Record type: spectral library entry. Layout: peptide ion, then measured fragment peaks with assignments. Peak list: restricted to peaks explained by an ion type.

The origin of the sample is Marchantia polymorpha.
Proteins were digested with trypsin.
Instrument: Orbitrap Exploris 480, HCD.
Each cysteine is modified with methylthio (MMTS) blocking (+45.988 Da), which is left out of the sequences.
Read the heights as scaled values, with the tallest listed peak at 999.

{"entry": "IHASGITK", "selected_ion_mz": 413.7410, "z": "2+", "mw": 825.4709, "mzs": [129.102, 130.086, 147.112, 159.076, 181.108, 209.103, 223.155, 230.150, 248.160, 251.150, 272.160, 322.187, 348.196, 353.157, 357.200, 438.246, 466.240, 505.297, 558.325, 576.333, 579.326, 713.390], "intensities": [320, 275, 329, 91, 60, 199, 172, 107, 410, 469, 44, 106, 45, 67, 999, 111, 285, 184, 69, 676, 55, 128], "label": ["y1-H2O", "y1-NH3", "y1", "int(AS)", "int(HA-CO)", "int(HA)", "a2", "y2-H2O", "y2", "b2", "int(GIT)", "b3", "y7-H2O 2+", "int(HASG)", "y7 2+", "a5", "b5", "y5", "y6-H2O", "y6", "b6", "y7"]}
Est. probability: 99%

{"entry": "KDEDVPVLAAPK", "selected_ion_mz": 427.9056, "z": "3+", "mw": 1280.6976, "mzs": [129.102, 130.086, 147.113, 157.134, 169.097, 169.133, 185.128, 197.128, 226.118, 226.155, 244.130, 244.165, 310.212, 315.203, 348.225, 373.172, 386.239, 452.285, 470.185, 488.198, 499.323, 559.268, 569.254, 587.266, 598.391, 695.443, 783.387], "intensities": [416, 185, 256, 85, 67, 261, 147, 160, 193, 168, 135, 999, 86, 237, 134, 111, 258, 88, 127, 409, 504, 138, 62, 825, 179, 128, 142], "label": ["y1-H2O", "y1-NH3", "y1", "int(LA-CO)", "int(AP)", "int(VP-CO)", "int(LA)", "int(VP)", "b2-H2O", "y2-H2O", "b2", "y2", "int(PVL)", "y3", "y7 2+", "b3", "y4", "int(PVLAA)", "b4-H2O", "b4", "y5", "a5", "b5-H2O", "b5", "y6", "y7", "b7"]}
Est. probability: 99%

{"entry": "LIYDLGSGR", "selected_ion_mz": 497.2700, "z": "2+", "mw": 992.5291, "mzs": [136.076, 175.119, 199.180, 201.123, 227.175, 229.118, 251.102, 279.097, 315.165, 376.194, 489.277, 604.304, 767.367, 880.456], "intensities": [363, 183, 778, 201, 179, 87, 51, 72, 54, 197, 488, 283, 999, 107], "label": ["imm(Y)", "y1", "a2", "int(DL-CO)", "b2", "int(DL)", "int(YD-CO)", "int(YD)", "int(LGSG)", "y4", "y5", "y6", "y7", "y8"]}
Est. probability: 99%